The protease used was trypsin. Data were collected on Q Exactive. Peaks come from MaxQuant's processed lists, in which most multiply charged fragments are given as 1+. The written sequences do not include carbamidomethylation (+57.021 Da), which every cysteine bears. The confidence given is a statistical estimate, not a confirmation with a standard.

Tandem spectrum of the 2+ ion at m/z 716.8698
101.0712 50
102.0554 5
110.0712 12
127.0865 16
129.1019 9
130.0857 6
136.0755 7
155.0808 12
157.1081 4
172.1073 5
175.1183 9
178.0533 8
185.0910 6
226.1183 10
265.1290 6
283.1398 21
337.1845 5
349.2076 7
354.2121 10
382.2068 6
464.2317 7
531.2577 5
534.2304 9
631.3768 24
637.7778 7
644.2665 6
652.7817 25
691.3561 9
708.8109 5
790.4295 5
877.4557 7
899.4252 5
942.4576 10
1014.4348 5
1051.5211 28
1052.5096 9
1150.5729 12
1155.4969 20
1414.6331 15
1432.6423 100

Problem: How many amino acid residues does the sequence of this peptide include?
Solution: Peptide length = 14 residues.

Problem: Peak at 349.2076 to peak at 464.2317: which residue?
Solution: The spacing comes out at 115.0241. That corresponds to aspartate (D), residue mass 115.0269.

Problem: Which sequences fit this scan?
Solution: GPQVSSSVNLDTTK, 99%

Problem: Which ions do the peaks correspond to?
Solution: 101.0712 (imm(Q)), 127.0865 (a2), 129.1019 (y1-H2O), 130.0857 (y1-NH3), 155.0808 (b2), 265.1290 (b3-H2O), 283.1398 (b3), 349.2076 (y3), 354.2121 (a4), 382.2068 (b4), 464.2317 (y4), 691.3561 (y6), 790.4295 (y7), 877.4557 (y8), 1051.5211 (y10), 1150.5729 (y11)